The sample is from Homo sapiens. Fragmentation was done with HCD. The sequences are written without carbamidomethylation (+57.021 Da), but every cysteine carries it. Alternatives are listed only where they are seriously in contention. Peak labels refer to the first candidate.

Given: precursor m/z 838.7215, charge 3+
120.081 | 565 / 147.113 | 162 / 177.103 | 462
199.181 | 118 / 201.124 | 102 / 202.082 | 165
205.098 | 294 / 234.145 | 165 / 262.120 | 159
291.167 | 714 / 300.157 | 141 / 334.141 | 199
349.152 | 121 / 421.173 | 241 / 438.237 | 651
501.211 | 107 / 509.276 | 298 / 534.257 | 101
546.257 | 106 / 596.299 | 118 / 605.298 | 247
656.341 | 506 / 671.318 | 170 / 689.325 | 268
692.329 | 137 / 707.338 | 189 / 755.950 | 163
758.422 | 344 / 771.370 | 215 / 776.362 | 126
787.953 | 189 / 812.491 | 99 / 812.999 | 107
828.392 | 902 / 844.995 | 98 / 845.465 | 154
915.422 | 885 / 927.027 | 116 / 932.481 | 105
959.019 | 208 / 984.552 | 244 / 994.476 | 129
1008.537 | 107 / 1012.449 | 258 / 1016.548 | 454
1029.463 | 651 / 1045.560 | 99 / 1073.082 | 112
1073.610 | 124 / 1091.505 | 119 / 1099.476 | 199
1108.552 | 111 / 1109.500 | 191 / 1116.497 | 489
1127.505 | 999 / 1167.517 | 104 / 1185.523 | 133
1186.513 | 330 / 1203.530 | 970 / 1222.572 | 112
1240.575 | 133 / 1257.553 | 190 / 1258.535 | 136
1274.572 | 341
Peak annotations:
147.113 → y1+ +K
234.145 → y2+ +S
291.167 → y3+ +G
438.237 → y4+ +F
509.276 → y5+ +A
656.341 → y6+ +F
771.370 → y7+ +D
828.392 → y8+ +G
915.422 → y9+ +S
1029.463 → y10+ +N
1116.497 → y11+ +S
1203.530 → y12+ +S
1274.572 → y13+ +A
205.098 → b2+ +GF
262.120 → b3+ +G
349.152 → b4+ +S
707.338 → b8+
1127.505 → b12+
1012.449 → y10-NH3+
1099.476 → y11-NH3+
1185.523 → y12-H2O+
1186.513 → y12-NH3+
689.325 → b8-H2O+
776.362 → b9-H2O+
1109.500 → b12-H2O+
1222.572 → b13-H2O+
177.103 → a2+
201.124 → LS internal
202.082 → SN internal
300.157 → ADL internal
334.141 → FAD internal
421.173 → SFAD internal
120.081 → immonium F
Putative peptide: GFGSSTGLSFADLASSNSGDFAFGSK
Reliability: confident, 99%
Calculated mass: 2513.1347 Da
Error: +3.2 ppm
Explained intensity: 72%
Taxon: Homo sapiens